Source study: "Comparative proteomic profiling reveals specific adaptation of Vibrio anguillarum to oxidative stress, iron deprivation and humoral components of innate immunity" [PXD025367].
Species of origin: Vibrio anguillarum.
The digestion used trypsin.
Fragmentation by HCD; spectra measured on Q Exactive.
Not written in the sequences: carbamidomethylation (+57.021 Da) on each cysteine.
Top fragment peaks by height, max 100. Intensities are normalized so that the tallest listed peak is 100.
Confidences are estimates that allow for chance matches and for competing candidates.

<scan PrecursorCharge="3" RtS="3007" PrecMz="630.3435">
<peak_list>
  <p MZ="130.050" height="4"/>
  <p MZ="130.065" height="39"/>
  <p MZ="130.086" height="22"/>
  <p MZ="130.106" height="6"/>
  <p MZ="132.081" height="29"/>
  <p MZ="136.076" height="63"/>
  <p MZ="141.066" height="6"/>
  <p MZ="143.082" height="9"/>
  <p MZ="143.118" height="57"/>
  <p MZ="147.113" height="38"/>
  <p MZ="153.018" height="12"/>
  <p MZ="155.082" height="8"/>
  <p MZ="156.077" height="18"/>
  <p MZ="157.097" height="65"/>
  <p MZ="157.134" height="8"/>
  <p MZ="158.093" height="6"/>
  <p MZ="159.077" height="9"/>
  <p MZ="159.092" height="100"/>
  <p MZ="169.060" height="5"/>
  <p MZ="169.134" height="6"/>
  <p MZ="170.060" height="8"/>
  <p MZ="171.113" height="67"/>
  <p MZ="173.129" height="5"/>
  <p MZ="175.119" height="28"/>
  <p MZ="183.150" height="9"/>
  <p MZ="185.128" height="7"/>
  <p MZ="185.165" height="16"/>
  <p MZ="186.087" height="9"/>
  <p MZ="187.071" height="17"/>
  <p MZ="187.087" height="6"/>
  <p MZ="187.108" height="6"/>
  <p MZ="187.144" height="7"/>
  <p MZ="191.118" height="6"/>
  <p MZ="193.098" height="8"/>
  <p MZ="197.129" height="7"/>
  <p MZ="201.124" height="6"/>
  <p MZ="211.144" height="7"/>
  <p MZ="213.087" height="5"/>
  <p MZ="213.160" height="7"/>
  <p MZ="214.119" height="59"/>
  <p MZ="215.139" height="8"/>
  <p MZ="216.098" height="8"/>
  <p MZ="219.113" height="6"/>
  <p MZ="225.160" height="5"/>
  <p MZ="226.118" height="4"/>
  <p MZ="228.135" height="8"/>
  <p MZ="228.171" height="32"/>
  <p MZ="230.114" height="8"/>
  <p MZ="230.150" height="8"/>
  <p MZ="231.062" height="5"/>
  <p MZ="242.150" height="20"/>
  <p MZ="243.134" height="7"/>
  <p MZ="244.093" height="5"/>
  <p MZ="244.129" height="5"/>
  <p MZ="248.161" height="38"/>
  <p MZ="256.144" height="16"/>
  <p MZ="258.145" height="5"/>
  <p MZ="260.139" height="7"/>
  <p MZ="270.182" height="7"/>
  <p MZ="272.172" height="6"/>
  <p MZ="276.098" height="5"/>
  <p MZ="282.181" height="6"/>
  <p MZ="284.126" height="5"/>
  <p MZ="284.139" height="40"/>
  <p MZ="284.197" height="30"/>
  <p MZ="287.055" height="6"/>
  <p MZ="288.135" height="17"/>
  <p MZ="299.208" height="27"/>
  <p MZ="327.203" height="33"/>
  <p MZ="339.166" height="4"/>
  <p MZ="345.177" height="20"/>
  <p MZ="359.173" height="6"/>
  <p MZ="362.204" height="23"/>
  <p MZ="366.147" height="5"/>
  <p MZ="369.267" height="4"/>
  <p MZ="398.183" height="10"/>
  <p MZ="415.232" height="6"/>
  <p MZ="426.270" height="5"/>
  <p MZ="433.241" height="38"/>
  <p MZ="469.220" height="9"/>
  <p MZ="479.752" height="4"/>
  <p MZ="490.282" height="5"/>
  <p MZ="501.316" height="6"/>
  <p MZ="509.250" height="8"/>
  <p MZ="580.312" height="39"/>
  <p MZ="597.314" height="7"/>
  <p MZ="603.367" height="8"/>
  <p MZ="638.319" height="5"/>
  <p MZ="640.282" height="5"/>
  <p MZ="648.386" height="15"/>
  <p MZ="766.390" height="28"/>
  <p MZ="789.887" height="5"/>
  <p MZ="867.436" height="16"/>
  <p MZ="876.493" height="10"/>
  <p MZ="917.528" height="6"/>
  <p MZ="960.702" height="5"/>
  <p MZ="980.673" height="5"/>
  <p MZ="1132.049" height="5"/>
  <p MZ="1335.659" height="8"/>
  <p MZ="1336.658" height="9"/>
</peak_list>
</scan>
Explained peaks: y(1)-NH3 (130.09), y(1) (147.11), b(1) (157.10), immonium W (159.09), b(2) (214.12), y(2)-H2O (230.15), y(2) (248.16), int. GIV (270.18), a(3) (299.21), b(3) (327.20), y(3)-NH3 (345.18), int. ATW (359.17), y(3) (362.20), int. PWN (398.18), y(4)-H2O (415.23), b(4) (426.27), y(4) (433.24), int. PWNA (469.22), y(5) (580.31), y(6) (766.39), y(7) (867.44), y(11) (1335.66), y(11) 13C (1336.66)
Candidate: (+43.01)-LGIVKPWNATWFANTK
Reliability: good
Modified residues: carbamylation on the N-terminus
Monoisotopic mass: 1887.9996 Da
Bond coverage: 12 of 15
Precursor neutral mass: 1888.009 Da